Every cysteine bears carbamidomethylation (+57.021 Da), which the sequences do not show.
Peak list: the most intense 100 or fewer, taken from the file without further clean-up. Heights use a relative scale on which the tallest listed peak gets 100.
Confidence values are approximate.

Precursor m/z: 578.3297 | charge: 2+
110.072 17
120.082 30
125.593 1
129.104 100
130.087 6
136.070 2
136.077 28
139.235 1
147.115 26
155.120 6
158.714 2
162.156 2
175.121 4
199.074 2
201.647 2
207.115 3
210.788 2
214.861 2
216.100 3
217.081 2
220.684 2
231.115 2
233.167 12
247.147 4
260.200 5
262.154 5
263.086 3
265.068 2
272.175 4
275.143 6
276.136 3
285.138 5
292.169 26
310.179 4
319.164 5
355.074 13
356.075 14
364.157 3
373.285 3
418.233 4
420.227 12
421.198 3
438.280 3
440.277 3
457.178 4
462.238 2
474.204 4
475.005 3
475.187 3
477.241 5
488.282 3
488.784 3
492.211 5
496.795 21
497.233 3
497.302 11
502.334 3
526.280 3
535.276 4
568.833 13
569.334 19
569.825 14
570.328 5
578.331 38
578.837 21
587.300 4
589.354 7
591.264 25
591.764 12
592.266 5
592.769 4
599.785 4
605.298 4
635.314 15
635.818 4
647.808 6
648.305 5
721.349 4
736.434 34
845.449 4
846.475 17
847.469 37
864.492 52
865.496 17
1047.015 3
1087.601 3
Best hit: YKQFSQ[Deamidated]ILK - 99%
Matched intensity: 66% | Bonds covered: 8 of 8 | Protein match: 1,4-alpha-glucan-branching enzyme (GBE1, Q04446) | Position in protein: 49-57 | Protein's organism: Homo sapiens | Observed mass: 1154.645 Da | Order taken from the database: none
Fragment matches:
147.115 y1+
260.200 y2+
373.285 y3+
502.334 y4+
589.354 y5+
736.434 y6+
864.492 y7+
496.795 y8++
292.169 b2+
420.227 b3+
129.104 y1-H2O+
130.087 y1-NH3+
846.475 y7-H2O+
847.469 y7-NH3+
488.282 y8-NH3++
275.143 b2-NH3+
569.334 precursor-H2O++
569.825 precursor-NH3++
578.331 precursor++
276.136 internal QF
364.157 internal FSQ[Deamidated]
477.241 internal FSQ[Deamidated]I
492.211 internal QFSQ[Deamidated]
120.082 imm. F
136.077 imm. Y
488.784 y8-NH3++ M+1
497.302 y8++ M+1
570.328 precursor-NH3++ M+1
578.837 precursor++ M+1
865.496 y7+ M+1

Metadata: Organism: Homo sapiens. Digestion enzyme: trypsin. Fragmentation technique: HCD.